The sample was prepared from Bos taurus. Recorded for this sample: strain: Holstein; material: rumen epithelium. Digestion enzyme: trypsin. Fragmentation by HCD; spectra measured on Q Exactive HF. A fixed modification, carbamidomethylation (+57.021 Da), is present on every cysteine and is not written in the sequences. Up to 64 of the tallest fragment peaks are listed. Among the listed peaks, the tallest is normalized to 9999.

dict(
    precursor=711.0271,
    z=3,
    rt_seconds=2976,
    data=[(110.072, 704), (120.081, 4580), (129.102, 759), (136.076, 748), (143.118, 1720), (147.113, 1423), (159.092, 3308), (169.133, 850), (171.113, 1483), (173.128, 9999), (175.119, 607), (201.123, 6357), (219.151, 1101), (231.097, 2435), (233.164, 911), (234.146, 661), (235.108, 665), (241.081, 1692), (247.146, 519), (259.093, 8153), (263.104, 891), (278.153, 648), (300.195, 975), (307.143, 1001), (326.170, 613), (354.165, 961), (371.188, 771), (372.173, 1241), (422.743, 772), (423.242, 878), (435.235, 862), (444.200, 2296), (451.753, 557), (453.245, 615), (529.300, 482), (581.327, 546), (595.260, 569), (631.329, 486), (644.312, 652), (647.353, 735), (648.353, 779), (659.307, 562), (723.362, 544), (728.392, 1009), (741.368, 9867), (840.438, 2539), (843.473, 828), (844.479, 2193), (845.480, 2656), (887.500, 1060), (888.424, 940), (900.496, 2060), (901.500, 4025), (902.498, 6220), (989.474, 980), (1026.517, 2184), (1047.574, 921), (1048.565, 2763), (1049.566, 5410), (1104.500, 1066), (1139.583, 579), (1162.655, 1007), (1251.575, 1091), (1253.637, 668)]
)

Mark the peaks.
147.113: y1, 307.143: y2, 444.200: y3, 644.312: y5, 741.368: y6, 371.188: y6++, 840.438: y7, 1026.517: y8, 1139.583: y9, 1253.637: y10, 201.123: b2, 300.195: b3, 129.102: y1-H2O, 723.362: y6-H2O, 173.128: a2, 235.108: FD-CO internal, 263.104: FD internal, 435.235: PSIH internal, 595.260: PSIHC internal, 110.072: imm. H, 120.081: imm. F, 159.092: imm. W

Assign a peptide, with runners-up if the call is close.
1. TVVFDTGSANLWVPSIHCK (very high)